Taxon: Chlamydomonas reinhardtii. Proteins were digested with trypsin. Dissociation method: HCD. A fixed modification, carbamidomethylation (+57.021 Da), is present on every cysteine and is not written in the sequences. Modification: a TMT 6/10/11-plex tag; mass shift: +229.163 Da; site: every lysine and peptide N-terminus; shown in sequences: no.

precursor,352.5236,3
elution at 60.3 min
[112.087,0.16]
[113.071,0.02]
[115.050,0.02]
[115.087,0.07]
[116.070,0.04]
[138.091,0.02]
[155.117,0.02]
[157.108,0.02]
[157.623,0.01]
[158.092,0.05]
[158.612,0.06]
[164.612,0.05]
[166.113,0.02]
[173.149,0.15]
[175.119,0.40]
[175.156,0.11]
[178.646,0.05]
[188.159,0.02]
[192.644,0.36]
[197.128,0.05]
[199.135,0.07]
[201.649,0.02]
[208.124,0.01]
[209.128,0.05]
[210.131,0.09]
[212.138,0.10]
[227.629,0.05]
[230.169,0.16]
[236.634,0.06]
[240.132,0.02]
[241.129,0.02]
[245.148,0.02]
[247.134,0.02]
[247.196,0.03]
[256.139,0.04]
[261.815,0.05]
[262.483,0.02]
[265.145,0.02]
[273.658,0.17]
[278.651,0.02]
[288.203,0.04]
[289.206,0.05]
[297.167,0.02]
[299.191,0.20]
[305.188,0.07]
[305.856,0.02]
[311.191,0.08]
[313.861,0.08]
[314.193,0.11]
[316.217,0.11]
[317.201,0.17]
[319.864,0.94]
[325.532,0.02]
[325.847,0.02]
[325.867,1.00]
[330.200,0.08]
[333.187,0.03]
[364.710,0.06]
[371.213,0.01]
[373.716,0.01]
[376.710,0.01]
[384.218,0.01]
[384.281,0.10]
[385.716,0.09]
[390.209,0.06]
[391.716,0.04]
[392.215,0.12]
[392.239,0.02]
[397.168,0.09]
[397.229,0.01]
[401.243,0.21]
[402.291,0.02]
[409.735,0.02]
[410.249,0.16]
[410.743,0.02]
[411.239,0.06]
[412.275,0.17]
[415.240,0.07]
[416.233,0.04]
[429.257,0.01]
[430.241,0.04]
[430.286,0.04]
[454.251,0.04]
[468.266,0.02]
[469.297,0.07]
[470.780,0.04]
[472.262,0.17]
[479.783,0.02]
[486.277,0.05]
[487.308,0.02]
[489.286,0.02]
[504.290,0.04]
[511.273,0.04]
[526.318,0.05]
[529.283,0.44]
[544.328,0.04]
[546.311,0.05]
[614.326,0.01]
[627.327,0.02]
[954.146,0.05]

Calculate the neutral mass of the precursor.
It comes to 1054.549 Da, via (m/z − 1.00728) × 3.

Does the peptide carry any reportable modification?
Yes. Mods: phosphorylation on S1.

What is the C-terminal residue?
R (arginine).

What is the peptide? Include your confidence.
1. S(+79.97)LGGTRR | 0.99

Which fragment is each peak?
112.087 [R-17 immonium] | 157.108 [y1-18] | 158.092 [y1-17] | 166.113 [y2^2] | 175.119 [y1] | 208.124 [y3-17^2] | 230.169 [intact tag] | 236.634 [y4-17^2] | 245.148 [y4^2] | 265.145 [y5-17^2] | 273.658 [y5^2] | 314.193 [y2-17] | 319.864 [precursor-98^3] | 330.200 [y6^2] | 392.239 [b6-98^2] | 397.168 [b1] | 412.275 [b2-98] | 415.240 [y3-17] | 469.297 [b3-98] | 472.262 [y4-17] | 489.286 [y4] | 526.318 [b4-98] | 529.283 [y5-17] | 546.311 [y5]

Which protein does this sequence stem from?
PAS domain-containing protein (CHLRE_08g362050v5, A0A2K3DGK9), residues 1594 to 1600 (other genes whose proteins hold it: 1).

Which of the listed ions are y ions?
y1, y2, y4, y5 and y6.

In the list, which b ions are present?
b1.